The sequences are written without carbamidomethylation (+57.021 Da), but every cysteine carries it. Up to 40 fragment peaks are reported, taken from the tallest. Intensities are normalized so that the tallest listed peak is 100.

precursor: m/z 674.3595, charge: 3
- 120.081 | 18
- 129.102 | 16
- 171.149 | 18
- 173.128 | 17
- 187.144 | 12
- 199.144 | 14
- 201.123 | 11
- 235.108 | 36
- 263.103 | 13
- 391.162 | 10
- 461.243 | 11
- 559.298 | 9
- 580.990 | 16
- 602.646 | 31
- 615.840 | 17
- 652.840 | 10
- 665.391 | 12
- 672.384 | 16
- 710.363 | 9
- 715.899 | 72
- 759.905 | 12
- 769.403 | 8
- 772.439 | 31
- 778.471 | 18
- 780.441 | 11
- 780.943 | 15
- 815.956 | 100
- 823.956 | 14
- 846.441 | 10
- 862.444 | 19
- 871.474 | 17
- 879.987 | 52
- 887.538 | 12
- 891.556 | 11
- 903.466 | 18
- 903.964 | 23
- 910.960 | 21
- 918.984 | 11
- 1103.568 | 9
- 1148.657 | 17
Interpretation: DFQSLSILLAGSCALRNR
Reliability: 90%
Cleavages seen: 7 of 17
Neutral mass: 2020.057 Da
Order not fixed by the main ion series: D1-F2, L9-R18
Fragment assignments: 815.96 (y15++), 715.90 (y13++), 879.99 (y16++), 235.11 (a2), 772.44 (y14++), 120.08 (Imm-F), 615.84 (y11++), 173.13 (int SL-CO), 871.47 (y16-NH3++), 672.38 (y12++), 263.10 (b2), 201.12 (int SL), 391.16 (b3), 559.30 (y10++)

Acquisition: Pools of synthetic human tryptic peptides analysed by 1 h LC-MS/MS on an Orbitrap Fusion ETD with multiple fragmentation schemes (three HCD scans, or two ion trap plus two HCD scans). Sample details: run type: standard. Precursor fragmentation: HCD. The sample consists of synthetic peptides.